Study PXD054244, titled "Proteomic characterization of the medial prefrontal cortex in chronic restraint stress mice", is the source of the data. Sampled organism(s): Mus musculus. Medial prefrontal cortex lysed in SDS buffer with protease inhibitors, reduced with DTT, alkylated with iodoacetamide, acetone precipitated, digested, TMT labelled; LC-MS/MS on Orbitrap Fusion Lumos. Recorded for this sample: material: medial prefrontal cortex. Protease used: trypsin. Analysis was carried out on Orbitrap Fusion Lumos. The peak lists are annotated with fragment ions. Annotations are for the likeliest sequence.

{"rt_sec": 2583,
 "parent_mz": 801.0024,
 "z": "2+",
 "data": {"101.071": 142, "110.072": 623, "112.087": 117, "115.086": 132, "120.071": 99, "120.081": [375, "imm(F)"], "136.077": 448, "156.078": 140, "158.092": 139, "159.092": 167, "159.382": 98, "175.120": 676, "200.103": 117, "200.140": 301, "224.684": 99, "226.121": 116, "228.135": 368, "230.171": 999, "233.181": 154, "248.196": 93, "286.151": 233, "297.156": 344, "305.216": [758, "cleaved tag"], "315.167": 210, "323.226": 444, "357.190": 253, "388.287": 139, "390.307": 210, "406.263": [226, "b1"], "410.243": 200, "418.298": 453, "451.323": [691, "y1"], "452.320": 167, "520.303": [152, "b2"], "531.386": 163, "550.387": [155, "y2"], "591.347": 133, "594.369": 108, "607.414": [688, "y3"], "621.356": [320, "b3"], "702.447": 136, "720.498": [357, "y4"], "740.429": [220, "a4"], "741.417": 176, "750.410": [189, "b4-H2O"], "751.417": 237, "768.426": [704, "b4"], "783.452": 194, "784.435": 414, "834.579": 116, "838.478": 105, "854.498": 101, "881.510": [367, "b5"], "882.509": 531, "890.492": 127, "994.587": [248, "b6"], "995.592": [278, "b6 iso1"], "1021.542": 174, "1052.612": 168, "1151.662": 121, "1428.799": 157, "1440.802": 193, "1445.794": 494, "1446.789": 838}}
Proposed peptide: (tmtpro)-TNTFIIGVK(tmtpro)
Estimated confidence: secure
Alternatives: none in contention
Error: +3.6 ppm; Bond coverage: 8 of 8; Protein: Glutathione hydrolase 7 (Ggt7, Q99JP7); Species: Mus musculus; Precursor neutral mass: 1599.990 Da